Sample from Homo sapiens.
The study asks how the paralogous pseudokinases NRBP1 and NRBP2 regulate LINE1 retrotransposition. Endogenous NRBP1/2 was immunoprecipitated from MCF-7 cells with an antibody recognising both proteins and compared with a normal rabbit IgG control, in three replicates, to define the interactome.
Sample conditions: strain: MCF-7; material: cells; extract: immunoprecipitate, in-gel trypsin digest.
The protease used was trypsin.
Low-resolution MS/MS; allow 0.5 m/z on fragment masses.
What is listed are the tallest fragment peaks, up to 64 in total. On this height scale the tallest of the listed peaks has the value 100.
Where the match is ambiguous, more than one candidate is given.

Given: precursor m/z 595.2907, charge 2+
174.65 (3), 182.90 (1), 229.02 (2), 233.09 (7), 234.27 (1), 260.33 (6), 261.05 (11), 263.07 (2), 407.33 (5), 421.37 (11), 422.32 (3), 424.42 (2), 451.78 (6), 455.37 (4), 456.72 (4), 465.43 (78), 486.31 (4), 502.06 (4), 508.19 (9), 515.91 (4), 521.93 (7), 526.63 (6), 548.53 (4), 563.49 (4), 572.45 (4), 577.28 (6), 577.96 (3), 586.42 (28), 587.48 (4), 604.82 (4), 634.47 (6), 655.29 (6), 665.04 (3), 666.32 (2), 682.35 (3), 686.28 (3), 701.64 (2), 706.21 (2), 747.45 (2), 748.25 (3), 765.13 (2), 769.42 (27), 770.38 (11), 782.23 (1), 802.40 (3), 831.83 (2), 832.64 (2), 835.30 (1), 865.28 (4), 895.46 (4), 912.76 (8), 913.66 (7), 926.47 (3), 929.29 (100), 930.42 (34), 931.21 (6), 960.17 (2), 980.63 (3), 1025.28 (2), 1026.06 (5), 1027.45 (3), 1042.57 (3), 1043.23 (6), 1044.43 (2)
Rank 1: FLC[Carbamidomethyl]NM[Oxidation]TFLK (0.99)
Modified residues: carbamidomethylation on C3 and oxidation on M5
Error: -0.2 ppm
Backbone bonds with an ion: 7 of 8
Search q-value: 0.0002
Protein match: Transformation/transcription domain-associated protein (TRRAP, Q9Y4A5)
Taxon: Homo sapiens
Neutral mass: 1188.567 Da
Order not fixed by the main ion series: L8-K9
Peak annotations: a2 (233.09); y2 (260.33); b2 (261.05); y3 (407.33); b3 (421.37); b3 iso1 (422.32); y7++ (465.43); y4 (508.19); p-H2O++ (586.42); y5 (655.29); b5 (682.35); y6 (769.42); y6 iso1 (770.38); y7 (929.29); y8 (1042.57)